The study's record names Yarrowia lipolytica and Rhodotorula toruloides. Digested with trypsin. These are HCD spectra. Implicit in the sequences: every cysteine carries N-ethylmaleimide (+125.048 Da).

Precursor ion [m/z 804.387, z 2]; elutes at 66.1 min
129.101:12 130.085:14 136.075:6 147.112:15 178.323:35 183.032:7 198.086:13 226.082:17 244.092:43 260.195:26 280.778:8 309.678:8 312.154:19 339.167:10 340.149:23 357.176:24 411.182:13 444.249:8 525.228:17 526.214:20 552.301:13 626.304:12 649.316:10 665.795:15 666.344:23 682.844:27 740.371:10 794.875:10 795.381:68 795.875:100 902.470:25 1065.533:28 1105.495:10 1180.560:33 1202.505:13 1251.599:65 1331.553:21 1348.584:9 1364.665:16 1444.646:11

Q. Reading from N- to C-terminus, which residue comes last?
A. K, that is, lysine.

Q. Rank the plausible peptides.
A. QDIADYVHNYEIK
Match confidence: firm, 99%

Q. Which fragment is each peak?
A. y1-18 at 129.10; y1-17 at 130.09; Y immonium at 136.08; y1 at 147.11; b2-18 at 226.08; b2 at 244.09; y2 at 260.20; b3-18 at 339.17; b3-17 at 340.15; b3 at 357.18; b4-17 at 411.18; b5-18 at 525.23; b5-17 at 526.21; y4 at 552.30; y10^2 at 626.30; y5-17 at 649.32; y5 at 666.34; y11^2 at 682.84; p-18^2 at 795.38; p-17^2 at 795.88; y7 at 902.47; y8 at 1065.53; y9 at 1180.56; b10-17 at 1202.51; y10 at 1251.60; b11-17 at 1331.55; b11 at 1348.58; b12-17 at 1444.65

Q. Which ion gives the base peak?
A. mz=795.875; ion=p-17^2; description=the whole peptide after loss of ammonia

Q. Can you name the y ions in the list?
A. y1, y2, y4, y5, y7, y8, y9, y10 and y11.